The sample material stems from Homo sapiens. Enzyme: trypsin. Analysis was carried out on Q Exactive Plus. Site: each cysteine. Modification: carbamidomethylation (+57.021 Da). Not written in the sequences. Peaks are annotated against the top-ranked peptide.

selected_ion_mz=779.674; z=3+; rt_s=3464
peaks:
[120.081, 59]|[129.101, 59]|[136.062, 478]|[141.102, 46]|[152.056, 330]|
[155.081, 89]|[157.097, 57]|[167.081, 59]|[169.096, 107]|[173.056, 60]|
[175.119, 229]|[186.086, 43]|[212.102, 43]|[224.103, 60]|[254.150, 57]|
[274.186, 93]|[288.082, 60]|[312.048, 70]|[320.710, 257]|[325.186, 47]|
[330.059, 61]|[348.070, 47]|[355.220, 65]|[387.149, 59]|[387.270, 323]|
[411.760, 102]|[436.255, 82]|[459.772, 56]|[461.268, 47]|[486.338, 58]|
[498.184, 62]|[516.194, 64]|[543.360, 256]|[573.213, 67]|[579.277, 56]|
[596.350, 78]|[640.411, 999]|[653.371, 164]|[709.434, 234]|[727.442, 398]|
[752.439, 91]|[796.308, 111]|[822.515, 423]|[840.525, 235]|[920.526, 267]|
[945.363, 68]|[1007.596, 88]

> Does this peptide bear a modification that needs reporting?
Yes, specifically phosphorylation on S17.

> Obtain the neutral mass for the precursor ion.
That works out to 2336.000 Da: (m/z − 1.00728) × 3.

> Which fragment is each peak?
175.12 [y1 +R]; 274.19 [y2 +V]; 387.27 [y3 +L]; 486.34 [y4 +V]; 543.36 [y5 +G]; 640.41 [y6 +P]; 320.71 [y6(2+)]; 387.15 [b4]; 516.19 [b5 +E]; 573.21 [b6 +G]; 945.36 [b10]; 709.43 [y7-H3PO4]; 355.22 [y7-H3PO4(2+)]; 822.52 [y8-H3PO4]; 411.76 [y8-H3PO4(2+)]; 1007.60 [y10-H3PO4]; 167.08 [b2-H2O]; 498.18 [b5-H2O]; 796.31 [b9-H2O]; 157.10 [a2]; 155.08 [int. GP]; 173.06 [int. GD]; 186.09 [int. GQ]; 212.10 [int. GPG]; 254.15 [int. PGV]; 288.08 [int. GDD]

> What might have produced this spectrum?
SPSDEGPGSMGDDGQLS(ph)PGVLVR
Certainty: 85%
Competing matches: SPSDEGPGS(ph)MGDDGQLSPGVLVR, probability 10%
Positional isomers that this scan does not fully resolve.

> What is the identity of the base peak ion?
The peak at m/z 640.411 comes from y6, that is, the last 6 residues (PGVLVR), charge 1+.

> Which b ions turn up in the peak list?
b4, b5, b6 and b10.

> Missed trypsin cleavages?
No, none.

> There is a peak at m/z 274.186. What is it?
m/z 274.186 is assigned as y2, that is, the last 2 residues (VR), charge 1+.